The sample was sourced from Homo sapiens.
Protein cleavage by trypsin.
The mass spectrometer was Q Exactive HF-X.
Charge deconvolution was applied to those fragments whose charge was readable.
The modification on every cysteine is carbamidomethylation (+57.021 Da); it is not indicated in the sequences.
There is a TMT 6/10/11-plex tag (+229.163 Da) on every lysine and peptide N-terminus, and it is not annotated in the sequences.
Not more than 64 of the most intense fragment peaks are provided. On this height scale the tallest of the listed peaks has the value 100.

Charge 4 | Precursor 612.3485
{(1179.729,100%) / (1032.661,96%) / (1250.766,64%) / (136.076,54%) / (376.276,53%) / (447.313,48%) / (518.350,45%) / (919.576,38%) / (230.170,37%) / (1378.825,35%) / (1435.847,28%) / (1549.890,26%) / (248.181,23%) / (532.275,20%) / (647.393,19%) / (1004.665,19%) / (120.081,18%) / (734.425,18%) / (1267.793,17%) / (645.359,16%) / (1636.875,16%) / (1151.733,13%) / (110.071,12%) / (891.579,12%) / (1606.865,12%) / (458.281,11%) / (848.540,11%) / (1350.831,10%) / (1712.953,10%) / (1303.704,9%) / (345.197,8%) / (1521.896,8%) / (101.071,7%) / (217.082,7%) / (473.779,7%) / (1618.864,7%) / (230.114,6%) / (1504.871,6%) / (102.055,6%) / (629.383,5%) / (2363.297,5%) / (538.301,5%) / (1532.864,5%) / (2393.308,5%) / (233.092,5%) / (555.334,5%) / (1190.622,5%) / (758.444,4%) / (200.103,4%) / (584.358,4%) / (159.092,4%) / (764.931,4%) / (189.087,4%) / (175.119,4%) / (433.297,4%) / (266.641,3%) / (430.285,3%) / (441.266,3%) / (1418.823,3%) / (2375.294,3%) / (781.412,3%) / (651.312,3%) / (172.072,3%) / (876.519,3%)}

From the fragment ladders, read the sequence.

Precursor at m/z 612.3485 and 4+, hence neutral mass 2445.365 Da.

y series, C-terminal end first, starting from the mass of water plus a proton (19.018):
y1 376.276: +357.258 = K(+229.16)
y2 447.313: +71.037 = A
y3 518.350: +71.037 = A
y4 647.393: +129.043 = E
y5 734.425: +87.032 = S
Gap between the last y ion and the whole peptide (MH+): 1711.95 = a stretch of undetermined residues

In the b series, reading runs from the N-terminus and begins at a proton (1.007):
b(n) 848.540: +847.533 = a stretch of undetermined residues
b(n) 919.576: +71.036 = A
b(n) 1032.661: +113.085 = L/I
b(n) 1179.729: +147.068 = F
b(n) 1250.766: +71.037 = A
b(n) 1378.825: +128.059 = Q
b(n) 1435.847: +57.022 = G
b(n) 1549.890: +114.043 = N
b(n) 1712.953: +163.063 = Y

These steps get as far as <847.533>ALFAQGNYSEAAK, leaving the gaps open. L is written for L/I.

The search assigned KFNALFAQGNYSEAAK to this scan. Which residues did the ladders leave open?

847.533: [TMT6plex]-K[TMT6plex]FN, 847.532 by calculation
The whole peptide comes to 2445.362 Da, against 2445.365 measured.

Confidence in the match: 99%
Fragment annotation: b6 1179.729, b5 1032.661, b7 1250.766, immonium Y 136.076, y1 376.276, y2 447.313, y3 518.350, b4 919.576, intact tag 230.170, b8 1378.825, b9 1435.847, b10 1549.890, y4 647.393, a5 1004.665, immonium F 120.081, y5 734.425, a6 1151.733, a4 891.579, b3 848.540, a8 1350.831, b11 1712.953, a10 1521.896, immonium Q 101.071, int(SE) 217.082, immonium E 102.055, y4-H2O 629.383, b10-NH3 1532.864, int(AQ) 200.103, int(SE-CO) 189.087, y2-NH3 430.285, b9-NH3 1418.823, int(GN) 172.072